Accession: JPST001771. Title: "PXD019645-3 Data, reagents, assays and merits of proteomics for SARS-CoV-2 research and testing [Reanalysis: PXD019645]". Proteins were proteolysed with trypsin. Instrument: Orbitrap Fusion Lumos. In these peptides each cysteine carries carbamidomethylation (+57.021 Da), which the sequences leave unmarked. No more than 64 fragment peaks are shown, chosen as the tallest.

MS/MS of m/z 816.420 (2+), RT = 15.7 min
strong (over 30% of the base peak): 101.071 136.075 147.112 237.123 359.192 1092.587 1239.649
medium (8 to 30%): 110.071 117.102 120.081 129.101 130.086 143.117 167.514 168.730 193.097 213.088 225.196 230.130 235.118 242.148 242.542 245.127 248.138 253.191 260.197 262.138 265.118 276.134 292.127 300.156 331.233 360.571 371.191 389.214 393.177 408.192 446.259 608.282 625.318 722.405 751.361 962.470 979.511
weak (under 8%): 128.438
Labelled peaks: {"101.071": "Imm-Q", "120.081": "Imm-F", "129.101": "y1-H2O", "130.086": "y1-NH3", "136.075": "Imm-Y", "147.112": "y1", "237.123": "a2", "242.148": "internal LQ", "248.138": "internal QF-CO", "260.197": "y2", "265.118": "b2", "276.134": "internal QF", "292.127": "internal YQ", "300.156": "internal LDA", "331.233": "y3", "371.191": "internal LQE", "389.214": "internal QFL", "393.177": "b3", "446.259": "y4", "722.405": "y6", "962.470": "y8-NH3", "979.511": "y8", "1092.587": "y9", "1239.649": "y10"}
Peptide matches:
- TYQFLQEYLDAIK, 0.99
Formula: C77H114N16O23 | Cleavages seen: 9 of 12 | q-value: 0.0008 | Stretches of unproven order: T1-Y2, Q6-E7, Y8-L9